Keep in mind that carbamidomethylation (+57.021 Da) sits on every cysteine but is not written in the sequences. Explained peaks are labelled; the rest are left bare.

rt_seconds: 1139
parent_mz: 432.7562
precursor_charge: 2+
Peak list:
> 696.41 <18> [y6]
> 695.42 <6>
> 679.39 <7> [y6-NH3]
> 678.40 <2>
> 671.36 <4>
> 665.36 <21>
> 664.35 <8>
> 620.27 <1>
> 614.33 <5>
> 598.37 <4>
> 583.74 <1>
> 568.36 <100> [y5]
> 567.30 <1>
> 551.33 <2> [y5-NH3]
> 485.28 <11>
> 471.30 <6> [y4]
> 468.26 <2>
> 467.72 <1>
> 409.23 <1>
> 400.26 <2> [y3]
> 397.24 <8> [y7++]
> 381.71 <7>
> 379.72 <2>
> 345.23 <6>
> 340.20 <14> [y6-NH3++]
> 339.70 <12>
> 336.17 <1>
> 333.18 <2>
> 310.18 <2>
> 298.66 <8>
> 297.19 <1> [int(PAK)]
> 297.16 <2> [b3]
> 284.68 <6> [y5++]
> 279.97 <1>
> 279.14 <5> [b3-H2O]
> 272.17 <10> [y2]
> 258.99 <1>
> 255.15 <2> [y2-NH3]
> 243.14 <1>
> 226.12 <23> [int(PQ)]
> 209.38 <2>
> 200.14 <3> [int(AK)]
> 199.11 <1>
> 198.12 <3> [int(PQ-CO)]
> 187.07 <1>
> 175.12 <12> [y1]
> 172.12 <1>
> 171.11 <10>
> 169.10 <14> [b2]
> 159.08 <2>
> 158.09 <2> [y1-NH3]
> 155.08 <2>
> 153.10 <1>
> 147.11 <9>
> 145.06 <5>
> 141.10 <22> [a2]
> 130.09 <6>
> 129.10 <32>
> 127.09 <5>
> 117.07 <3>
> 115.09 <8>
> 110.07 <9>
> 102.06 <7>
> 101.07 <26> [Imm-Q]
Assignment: APQPAKPR (0.99)
PTMs: none | Backbone bonds with an ion: 7 of 7 | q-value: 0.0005 | From protein: Protein deacetylase HDAC6 (HDAC6, Q9UBN7) | Residues: 855-862 | Protein's organism: Homo sapiens | Neutral mass: 863.498 Da

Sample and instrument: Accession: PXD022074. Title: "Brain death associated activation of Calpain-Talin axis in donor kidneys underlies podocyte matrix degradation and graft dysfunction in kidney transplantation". Sample: Homo sapiens. Experimental condition: run type: fraction series; material: kidney cortex biopsy, pooled; fraction: gel slice 06. Cleaved with trypsin. Spectra were acquired on Q Exactive HF.